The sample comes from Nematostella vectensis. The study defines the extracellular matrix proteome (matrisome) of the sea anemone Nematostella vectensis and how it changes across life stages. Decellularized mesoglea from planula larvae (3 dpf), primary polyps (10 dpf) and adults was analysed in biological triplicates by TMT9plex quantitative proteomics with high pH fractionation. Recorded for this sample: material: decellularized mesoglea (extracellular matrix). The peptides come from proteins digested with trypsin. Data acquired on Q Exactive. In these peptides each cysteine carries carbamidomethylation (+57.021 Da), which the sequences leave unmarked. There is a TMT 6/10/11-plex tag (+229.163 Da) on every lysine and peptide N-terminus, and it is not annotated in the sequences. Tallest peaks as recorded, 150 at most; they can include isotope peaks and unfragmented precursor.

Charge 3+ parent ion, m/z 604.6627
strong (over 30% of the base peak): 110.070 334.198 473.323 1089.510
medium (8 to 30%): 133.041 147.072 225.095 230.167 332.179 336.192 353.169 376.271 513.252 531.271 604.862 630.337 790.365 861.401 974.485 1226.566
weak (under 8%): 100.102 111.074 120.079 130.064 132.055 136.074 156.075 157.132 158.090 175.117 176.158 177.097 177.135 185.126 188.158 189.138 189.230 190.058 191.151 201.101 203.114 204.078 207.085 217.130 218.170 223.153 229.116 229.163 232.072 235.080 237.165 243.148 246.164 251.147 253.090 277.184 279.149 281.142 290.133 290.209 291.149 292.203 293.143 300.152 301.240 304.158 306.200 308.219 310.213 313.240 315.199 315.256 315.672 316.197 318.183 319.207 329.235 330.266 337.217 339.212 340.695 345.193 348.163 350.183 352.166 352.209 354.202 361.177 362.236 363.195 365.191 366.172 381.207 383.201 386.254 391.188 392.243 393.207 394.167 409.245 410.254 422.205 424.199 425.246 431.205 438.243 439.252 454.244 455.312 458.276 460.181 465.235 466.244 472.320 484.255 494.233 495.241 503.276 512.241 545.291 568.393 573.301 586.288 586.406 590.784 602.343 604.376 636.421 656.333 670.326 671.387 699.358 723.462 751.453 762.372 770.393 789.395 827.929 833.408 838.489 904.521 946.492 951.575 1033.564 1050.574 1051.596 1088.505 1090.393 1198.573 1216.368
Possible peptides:
- DWVCAIDHLPK	99%
Mods: only the fixed ones; Precursor error: -7.9 ppm; Bond coverage: 10 of 10; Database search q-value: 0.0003; Source protein: Uncharacterized protein (NEMVEDRAFT_v1g85543, A7RL82); Observed mass: 1810.966 Da
Assignments: imm H (110.070); imm H 13C (111.074); imm C(cam) (133.041); internal AI-CO (157.132); internal AI (185.126); internal CA-CO (204.078); internal HL-CO (223.153); internal DH-CO (225.095); internal ID (229.116); tag ion (230.167); internal CA (232.072); y(2)^2 (237.165); internal HL (251.147); internal DH (253.090); internal AID (300.152); b(1) (345.193); y(4)^2 (362.236); internal IDH (366.172); y(1) (376.271); y(2)-H2O (455.312); internal CAID (460.181); y(2) (473.323); a(2) (503.276); b(2) (531.271); y(3)-H2O (568.393); y(3) (586.406); a(3) (602.343); b(3) (630.337); b(9)^2 (670.326); y(4) (723.462); a(4) (762.372); b(4) (790.365); a(5) (833.408); y(5) (838.489); b(5) (861.401); a(6) (946.492); y(6) (951.575); b(6) (974.485); b(7) (1089.510); a(8) (1198.573); b(8) (1226.566)